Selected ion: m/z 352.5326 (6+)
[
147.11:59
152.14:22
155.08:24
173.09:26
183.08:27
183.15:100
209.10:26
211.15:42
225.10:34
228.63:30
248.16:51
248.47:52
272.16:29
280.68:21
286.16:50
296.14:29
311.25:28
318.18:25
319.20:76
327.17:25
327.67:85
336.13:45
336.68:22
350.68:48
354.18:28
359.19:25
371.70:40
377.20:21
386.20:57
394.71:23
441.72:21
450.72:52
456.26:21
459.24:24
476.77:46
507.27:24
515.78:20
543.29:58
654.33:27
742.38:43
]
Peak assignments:
147.11: y1 +K
248.16: y2 +T
319.20: y3 +A
456.26: y4 +H
228.63: y4++
543.29: y5 +S
742.38: y7 +AQ
371.70: y7++
476.77: y9++ +PL
318.18: y9+++
359.19: b6++
394.71: b7++ +A
459.24: b8++ +E
515.78: b9++ +L
654.33: y6-NH3
327.17: y6-H2O++
327.67: y6-NH3++
286.16: b5-NH3++
350.68: b6-NH3++
386.20: b7-NH3++
450.72: b8-NH3++
507.27: b9-NH3++
155.08: int AT-H2O
173.09: int AT
183.15: int PL-CO
209.10: int HA
211.15: int PL
225.10: int SH
296.14: int SHA
Possible identities:
* KKGHHEAELKPLAQSHATK (0.99)
Chemical formula: C92H152N30O27
Theoretical neutral mass: 2109.1443 Da
Explained intensity: 79%
Cleavages seen: 11 of 18
Protein: Myoglobin (MB, P68082)
Location: 79-97
Organism: Equus caballus
Observed mass: 2109.152 Da

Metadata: This sample is of Bos taurus origin. Recorded for this sample: material: purified myoglobin; treatment: UiO-66 hydrolysis. Digestion enzyme: trypsin. Source instrument: Q Exactive HF.